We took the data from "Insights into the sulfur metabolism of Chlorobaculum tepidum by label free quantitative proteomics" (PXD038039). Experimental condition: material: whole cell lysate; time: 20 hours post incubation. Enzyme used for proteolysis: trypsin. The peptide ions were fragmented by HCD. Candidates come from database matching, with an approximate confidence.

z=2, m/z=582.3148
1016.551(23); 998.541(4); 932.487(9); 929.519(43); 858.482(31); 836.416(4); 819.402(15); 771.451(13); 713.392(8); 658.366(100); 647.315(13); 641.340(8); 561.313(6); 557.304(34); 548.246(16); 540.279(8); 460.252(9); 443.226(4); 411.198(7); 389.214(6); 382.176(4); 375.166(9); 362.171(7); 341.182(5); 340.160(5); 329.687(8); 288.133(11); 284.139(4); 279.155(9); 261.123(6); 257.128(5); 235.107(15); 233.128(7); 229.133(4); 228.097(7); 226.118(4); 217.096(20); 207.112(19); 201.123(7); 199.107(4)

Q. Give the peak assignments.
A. 658.366: y(5)+; 929.519: y(8)+; 858.482: y(7)+; 1016.551: y(9)+; 217.096: b(2)-H2O+; 207.112: a(2)+; 235.107: b(2)+; 771.451: y(6)+; 288.133: b(3)-H2O+; 375.166: b(4)-H2O+; 641.340: y(5)-NH3+; 329.687: y(5)++; 201.123: internal-SL; 561.313: y(4)+; 284.139: internal-PW; 998.541: y(9)-H2O+

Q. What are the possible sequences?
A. {"FSASLPWSLR": 0.99}

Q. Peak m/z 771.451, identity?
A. Ion y(6)+ is the peak at m/z 771.451: the last 6 residues (LPWSLR), charge 1+.

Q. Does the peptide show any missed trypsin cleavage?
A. None present.